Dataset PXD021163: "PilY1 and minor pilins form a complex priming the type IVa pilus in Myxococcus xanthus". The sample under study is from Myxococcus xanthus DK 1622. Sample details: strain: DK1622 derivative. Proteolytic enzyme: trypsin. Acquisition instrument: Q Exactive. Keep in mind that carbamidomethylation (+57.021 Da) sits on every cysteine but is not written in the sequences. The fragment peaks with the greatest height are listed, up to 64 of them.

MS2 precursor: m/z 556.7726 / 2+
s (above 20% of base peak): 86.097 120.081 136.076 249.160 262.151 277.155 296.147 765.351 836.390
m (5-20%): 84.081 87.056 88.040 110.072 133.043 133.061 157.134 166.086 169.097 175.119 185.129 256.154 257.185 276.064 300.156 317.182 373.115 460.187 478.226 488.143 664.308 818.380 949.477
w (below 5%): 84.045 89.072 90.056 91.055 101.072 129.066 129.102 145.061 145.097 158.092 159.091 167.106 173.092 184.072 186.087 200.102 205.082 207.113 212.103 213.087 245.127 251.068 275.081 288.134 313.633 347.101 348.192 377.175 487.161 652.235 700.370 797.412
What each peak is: 175.119 -> y1; 262.151 -> y2; 377.175 -> y3; 478.226 -> y4; 664.308 -> y5; 765.351 -> y6; 836.390 -> y7; 949.477 -> y8; 277.155 -> b2; 348.192 -> b3; 158.092 -> y1-NH3; 245.127 -> y2-NH3; 818.380 -> y7-H2O; 249.160 -> a2; 145.097 -> internal-AT-CO; 157.134 -> internal-LA-CO; 173.092 -> internal-AT; 185.129 -> internal-LA; 288.134 -> internal-TW; 86.097 -> immonium L/I; 88.040 -> immonium D; 136.076 -> immonium Y; 159.091 -> immonium W
Sequences that fit:
1. YLATWTDSR [99%]
PTMs: none
Chemical formula: C50H73N13O16
Share of listed intensity explained: 63%
Bond coverage: 8 of 8
Source protein: Lipoprotein (MXAN_2183, Q1DAB7)
Residues: 230-238
Measured neutral mass: 1111.531 Da
Residues whose order the peaks leave open: none